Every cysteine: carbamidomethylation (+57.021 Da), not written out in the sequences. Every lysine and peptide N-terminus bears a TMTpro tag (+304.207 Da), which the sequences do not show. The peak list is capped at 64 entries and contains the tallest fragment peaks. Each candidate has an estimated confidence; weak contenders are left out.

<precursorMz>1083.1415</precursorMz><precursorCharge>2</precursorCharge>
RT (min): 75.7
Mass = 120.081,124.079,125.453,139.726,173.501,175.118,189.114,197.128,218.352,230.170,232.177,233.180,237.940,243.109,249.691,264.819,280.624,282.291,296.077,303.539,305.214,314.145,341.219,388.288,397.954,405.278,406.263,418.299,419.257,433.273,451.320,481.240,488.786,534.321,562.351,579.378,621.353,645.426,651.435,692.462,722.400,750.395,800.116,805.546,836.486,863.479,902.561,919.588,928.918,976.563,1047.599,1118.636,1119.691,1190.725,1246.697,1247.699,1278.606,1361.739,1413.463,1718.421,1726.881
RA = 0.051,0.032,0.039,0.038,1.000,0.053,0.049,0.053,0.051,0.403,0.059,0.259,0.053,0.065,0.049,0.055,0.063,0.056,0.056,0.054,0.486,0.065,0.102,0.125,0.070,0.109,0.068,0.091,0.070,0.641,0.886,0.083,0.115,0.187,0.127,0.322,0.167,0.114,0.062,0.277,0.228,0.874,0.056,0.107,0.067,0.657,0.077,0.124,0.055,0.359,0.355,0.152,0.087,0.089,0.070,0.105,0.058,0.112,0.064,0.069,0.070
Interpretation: QTSEILAAQNLLQK
Reliability: 0.99
PTMs: only the fixed ones | Mass error: -1.3 ppm | Backbone bonds with an ion: 13 of 13 | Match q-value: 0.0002 | Stretches of unproven order: none
Ions assigned: 451.320 y1, 579.378 y2, 692.462 y3, 805.546 y4, 919.588 y5, 433.273 b1, 534.321 b2, 621.353 b3, 750.395 b4, 863.479 b5, 976.563 b6, 1047.599 b7, 1118.636 b8, 1246.697 b9, 562.351 y2-NH3, 902.561 y5-NH3, 405.278 a1, 722.400 a4, 243.109 QN internal, 314.145 AQN internal, 341.219 NLL internal, 305.214 whole tag, 1247.699 b9+i

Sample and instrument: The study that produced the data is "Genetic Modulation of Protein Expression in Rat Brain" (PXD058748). The sample was prepared from Rattus norvegicus. The sample: material: whole brain. Cleavage enzyme: trypsin. Which instrument and fragmentation? Orbitrap Fusion and HCD.